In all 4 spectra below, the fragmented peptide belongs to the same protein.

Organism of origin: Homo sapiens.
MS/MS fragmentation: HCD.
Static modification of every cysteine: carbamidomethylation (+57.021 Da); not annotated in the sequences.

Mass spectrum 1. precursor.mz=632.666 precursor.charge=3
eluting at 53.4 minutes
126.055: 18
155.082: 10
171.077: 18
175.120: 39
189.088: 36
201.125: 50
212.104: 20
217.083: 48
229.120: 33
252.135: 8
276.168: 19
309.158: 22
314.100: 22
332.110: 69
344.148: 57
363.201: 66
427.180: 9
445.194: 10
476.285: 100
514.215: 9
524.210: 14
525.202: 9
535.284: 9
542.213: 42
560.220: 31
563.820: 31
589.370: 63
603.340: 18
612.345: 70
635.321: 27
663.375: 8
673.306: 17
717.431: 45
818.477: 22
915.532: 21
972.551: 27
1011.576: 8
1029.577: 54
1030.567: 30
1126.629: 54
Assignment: SEDLDLPPGGPTQIISTR 0.99
Fragment matches:
126.055: 18 [unknown]
155.082: 10 [internal PG]
171.077: 18 [unknown]
175.120: 39 [y1]
189.088: 36 [a2]
201.125: 50 [internal IS]
212.104: 20 [internal PGG]
217.083: 48 [b2]
229.120: 33 [internal DL]
252.135: 8 [internal PPG]
276.168: 19 [y2]
309.158: 22 [internal PPGG]
314.100: 22 [b3-18]
332.110: 69 [b3]
344.148: 57 [internal DLD]
363.201: 66 [y3]
427.180: 9 [b4-18]
445.194: 10 [b4]
476.285: 100 [y4]
514.215: 9 [unknown]
524.210: 14 [unknown]
525.202: 9 [unknown]
535.284: 9 [unknown]
542.213: 42 [b5-18]
560.220: 31 [b5]
563.820: 31 [y11^2]
589.370: 63 [y5]
603.340: 18 [y12-18^2]
612.345: 70 [y12^2]
635.321: 27 [unknown]
663.375: 8 [unknown]
673.306: 17 [b6]
717.431: 45 [y6]
818.477: 22 [y7]
915.532: 21 [y8]
972.551: 27 [y9]
1011.576: 8 [unknown]
1029.577: 54 [y10]
1030.567: 30 [unknown]
1126.629: 54 [y11]

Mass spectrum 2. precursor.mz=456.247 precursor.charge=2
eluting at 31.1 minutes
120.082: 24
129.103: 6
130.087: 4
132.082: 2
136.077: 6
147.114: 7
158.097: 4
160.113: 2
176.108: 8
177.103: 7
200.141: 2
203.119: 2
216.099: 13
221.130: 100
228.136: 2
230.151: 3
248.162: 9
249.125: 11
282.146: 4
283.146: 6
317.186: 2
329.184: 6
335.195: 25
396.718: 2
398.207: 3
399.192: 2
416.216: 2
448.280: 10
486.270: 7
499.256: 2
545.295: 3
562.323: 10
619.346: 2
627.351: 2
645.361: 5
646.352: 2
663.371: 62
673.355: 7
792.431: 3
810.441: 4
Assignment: TFTNISTK 0.99
Fragment matches:
120.082: 24 [imm(F)]
129.103: 6 [y1-18]
130.087: 4 [y1-17]
132.082: 2 [unknown]
136.077: 6 [unknown]
147.114: 7 [y1]
158.097: 4 [unknown]
160.113: 2 [unknown]
176.108: 8 [unknown]
177.103: 7 [unknown]
200.141: 2 [internal NI-28]
203.119: 2 [unknown]
216.099: 13 [internal TN]
221.130: 100 [a2]
228.136: 2 [internal NI]
230.151: 3 [y2-18]
248.162: 9 [y2]
249.125: 11 [b2]
282.146: 4 [unknown]
283.146: 6 [unknown]
317.186: 2 [y3-18]
329.184: 6 [internal TNI]
335.195: 25 [y3]
396.718: 2 [y7-18^2]
398.207: 3 [unknown]
399.192: 2 [unknown]
416.216: 2 [internal TNIS]
448.280: 10 [y4]
486.270: 7 [unknown]
499.256: 2 [unknown]
545.295: 3 [y5-17]
562.323: 10 [y5]
619.346: 2 [unknown]
627.351: 2 [unknown]
645.361: 5 [y6-18]
646.352: 2 [unknown]
663.371: 62 [y6]
673.355: 7 [unknown]
792.431: 3 [y7-18]
810.441: 4 [y7]

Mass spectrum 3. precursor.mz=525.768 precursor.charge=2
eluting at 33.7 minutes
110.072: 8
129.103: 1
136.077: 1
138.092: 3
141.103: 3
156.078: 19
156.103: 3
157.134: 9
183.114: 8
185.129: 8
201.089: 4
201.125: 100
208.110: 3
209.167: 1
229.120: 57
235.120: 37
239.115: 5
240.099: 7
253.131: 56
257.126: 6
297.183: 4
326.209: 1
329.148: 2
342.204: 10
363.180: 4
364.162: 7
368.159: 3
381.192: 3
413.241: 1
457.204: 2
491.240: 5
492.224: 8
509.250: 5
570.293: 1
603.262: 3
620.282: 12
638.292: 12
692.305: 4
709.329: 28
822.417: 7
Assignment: DLLAEQQPH 0.99
Fragment matches:
110.072: 8 [imm(H)]
129.103: 1 [unknown]
136.077: 1 [unknown]
138.092: 3 [unknown]
141.103: 3 [unknown]
156.078: 19 [y1]
156.103: 3 [unknown]
157.134: 9 [internal LA-28]
183.114: 8 [unknown]
185.129: 8 [internal LA]
201.089: 4 [internal AE]
201.125: 100 [a2]
208.110: 3 [unknown]
209.167: 1 [unknown]
229.120: 57 [b2]
235.120: 37 [y2-18]
239.115: 5 [unknown]
240.099: 7 [unknown]
253.131: 56 [y2]
257.126: 6 [internal QQ]
297.183: 4 [unknown]
326.209: 1 [unknown]
329.148: 2 [internal AEQ]
342.204: 10 [b3]
363.180: 4 [y3-18]
364.162: 7 [y3-17]
368.159: 3 [unknown]
381.192: 3 [y3]
413.241: 1 [b4]
457.204: 2 [internal AEQQ]
491.240: 5 [y4-18]
492.224: 8 [y4-17]
509.250: 5 [y4]
570.293: 1 [unknown]
603.262: 3 [unknown]
620.282: 12 [y5-18]
638.292: 12 [y5]
692.305: 4 [y6-17]
709.329: 28 [y6]
822.417: 7 [y7]

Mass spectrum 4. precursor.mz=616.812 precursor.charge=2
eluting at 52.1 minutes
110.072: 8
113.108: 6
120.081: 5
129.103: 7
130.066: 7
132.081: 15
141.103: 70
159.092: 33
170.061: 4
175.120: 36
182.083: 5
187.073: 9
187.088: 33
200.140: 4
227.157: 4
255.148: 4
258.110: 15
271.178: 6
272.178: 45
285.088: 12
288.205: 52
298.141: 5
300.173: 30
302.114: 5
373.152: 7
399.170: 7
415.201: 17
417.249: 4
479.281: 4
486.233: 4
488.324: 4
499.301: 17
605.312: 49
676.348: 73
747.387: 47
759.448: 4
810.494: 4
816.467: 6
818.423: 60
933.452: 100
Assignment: LWDAAAGMELR 0.99
Fragment matches:
110.072: 8 [unknown]
113.108: 6 [unknown]
120.081: 5 [unknown]
129.103: 7 [unknown]
130.066: 7 [unknown]
132.081: 15 [unknown]
141.103: 70 [unknown]
159.092: 33 [imm(W)]
170.061: 4 [unknown]
175.120: 36 [y1]
182.083: 5 [unknown]
187.073: 9 [internal DA]
187.088: 33 [unknown]
200.140: 4 [unknown]
227.157: 4 [unknown]
255.148: 4 [unknown]
258.110: 15 [internal DAA]
271.178: 6 [y2-17]
272.178: 45 [a2]
285.088: 12 [unknown]
288.205: 52 [y2]
298.141: 5 [unknown]
300.173: 30 [b2]
302.114: 5 [internal WD]
373.152: 7 [internal WDA]
399.170: 7 [unknown]
415.201: 17 [b3]
417.249: 4 [y3]
479.281: 4 [unknown]
486.233: 4 [b4]
488.324: 4 [unknown]
499.301: 17 [unknown]
605.312: 49 [y5]
676.348: 73 [y6]
747.387: 47 [y7]
759.448: 4 [unknown]
810.494: 4 [unknown]
816.467: 6 [unknown]
818.423: 60 [y8]
933.452: 100 [y9]

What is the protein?
Endonuclease/exonuclease/phosphatase family domain-containing protein 1 (EEPD1, Q7L9B9).

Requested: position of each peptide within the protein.
DLLAEQQPH (117-125), SEDLDLPPGGPTQIISTR (228-245), LWDAAAGMELR (355-365), TFTNISTK (474-481).

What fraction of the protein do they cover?
The protein has 569 residues and they cover 46 of them (8%).